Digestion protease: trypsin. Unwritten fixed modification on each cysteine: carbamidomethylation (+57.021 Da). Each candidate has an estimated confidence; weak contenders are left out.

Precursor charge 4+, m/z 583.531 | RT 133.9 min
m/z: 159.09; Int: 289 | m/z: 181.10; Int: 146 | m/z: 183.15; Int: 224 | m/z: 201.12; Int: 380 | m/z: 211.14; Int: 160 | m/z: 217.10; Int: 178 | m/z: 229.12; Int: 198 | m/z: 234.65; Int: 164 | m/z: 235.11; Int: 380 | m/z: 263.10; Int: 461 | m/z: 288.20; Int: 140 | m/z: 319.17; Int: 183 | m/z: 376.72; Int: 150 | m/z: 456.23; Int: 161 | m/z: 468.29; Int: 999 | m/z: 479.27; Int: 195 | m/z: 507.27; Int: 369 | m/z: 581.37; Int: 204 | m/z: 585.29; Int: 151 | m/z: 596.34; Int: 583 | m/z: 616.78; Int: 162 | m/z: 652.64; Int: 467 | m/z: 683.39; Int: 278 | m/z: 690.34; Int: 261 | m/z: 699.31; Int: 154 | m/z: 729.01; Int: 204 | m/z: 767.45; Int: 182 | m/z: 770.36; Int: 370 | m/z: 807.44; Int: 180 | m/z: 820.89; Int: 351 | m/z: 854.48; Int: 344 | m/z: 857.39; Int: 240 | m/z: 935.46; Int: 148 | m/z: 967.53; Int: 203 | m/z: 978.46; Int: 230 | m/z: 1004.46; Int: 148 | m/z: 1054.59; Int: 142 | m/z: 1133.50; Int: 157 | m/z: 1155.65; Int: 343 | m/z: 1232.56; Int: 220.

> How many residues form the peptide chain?
Its length is 21 residues.

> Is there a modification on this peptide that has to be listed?
Nope.

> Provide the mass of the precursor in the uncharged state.
It comes to 2330.095 Da, via (m/z − 1.00728) × 4.

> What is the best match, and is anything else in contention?
* FDLSDITGHIVEFSADQHGSR [very strong]

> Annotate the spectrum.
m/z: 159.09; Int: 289 unknown | m/z: 181.10; Int: 146 unknown | m/z: 183.15; Int: 224 unknown | m/z: 201.12; Int: 380 unknown | m/z: 211.14; Int: 160 unknown | m/z: 217.10; Int: 178 unknown | m/z: 229.12; Int: 198 unknown | m/z: 234.65; Int: 164 unknown | m/z: 235.11; Int: 380 a2 | m/z: 263.10; Int: 461 b2 | m/z: 288.20; Int: 140 unknown | m/z: 319.17; Int: 183 y3 | m/z: 376.72; Int: 150 unknown | m/z: 456.23; Int: 161 y4 | m/z: 468.29; Int: 999 unknown | m/z: 479.27; Int: 195 unknown | m/z: 507.27; Int: 369 unknown | m/z: 581.37; Int: 204 unknown | m/z: 585.29; Int: 151 y16(3+) | m/z: 596.34; Int: 583 unknown | m/z: 616.78; Int: 162 y11(2+) | m/z: 652.64; Int: 467 y18(3+) | m/z: 683.39; Int: 278 unknown | m/z: 690.34; Int: 261 y19(3+) | m/z: 699.31; Int: 154 y6 | m/z: 729.01; Int: 204 unknown | m/z: 767.45; Int: 182 unknown | m/z: 770.36; Int: 370 unknown | m/z: 807.44; Int: 180 unknown | m/z: 820.89; Int: 351 y15(2+) | m/z: 854.48; Int: 344 unknown | m/z: 857.39; Int: 240 y8 | m/z: 935.46; Int: 148 unknown | m/z: 967.53; Int: 203 unknown | m/z: 978.46; Int: 230 y18(2+) | m/z: 1004.46; Int: 148 y9 | m/z: 1054.59; Int: 142 unknown | m/z: 1133.50; Int: 157 y10 | m/z: 1155.65; Int: 343 unknown | m/z: 1232.56; Int: 220 y11.

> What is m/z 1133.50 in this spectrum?
m/z 1133.50 is labelled y10, which refers to the last 10 residues (EFSADQHGSR), charge 1+.